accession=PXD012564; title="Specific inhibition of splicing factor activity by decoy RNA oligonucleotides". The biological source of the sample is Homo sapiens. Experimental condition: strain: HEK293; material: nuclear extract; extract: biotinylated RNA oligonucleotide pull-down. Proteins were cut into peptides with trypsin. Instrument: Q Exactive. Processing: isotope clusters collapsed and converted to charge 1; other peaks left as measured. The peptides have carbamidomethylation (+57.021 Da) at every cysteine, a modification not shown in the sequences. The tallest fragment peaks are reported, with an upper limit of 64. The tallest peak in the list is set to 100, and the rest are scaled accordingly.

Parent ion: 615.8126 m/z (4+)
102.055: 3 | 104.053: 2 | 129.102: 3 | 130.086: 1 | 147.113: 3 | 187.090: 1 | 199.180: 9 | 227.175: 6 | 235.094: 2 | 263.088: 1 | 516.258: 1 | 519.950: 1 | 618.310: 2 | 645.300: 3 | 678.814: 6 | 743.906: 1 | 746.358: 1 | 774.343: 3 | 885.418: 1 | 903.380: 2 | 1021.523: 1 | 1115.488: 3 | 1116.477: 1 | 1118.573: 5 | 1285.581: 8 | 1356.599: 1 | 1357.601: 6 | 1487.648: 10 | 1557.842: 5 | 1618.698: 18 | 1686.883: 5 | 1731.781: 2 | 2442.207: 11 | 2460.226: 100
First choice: KTWMAQITTAISCFTKSQETK
Probability: 0.60
Neutral mass: 2459.221 Da
Explained peaks: E immonium (102.055), M immonium (104.053), y1-H2O (129.102), y1-NH3 (130.086), y1 (147.113), b5 (618.310), b6 (746.358), precursor (2460.226)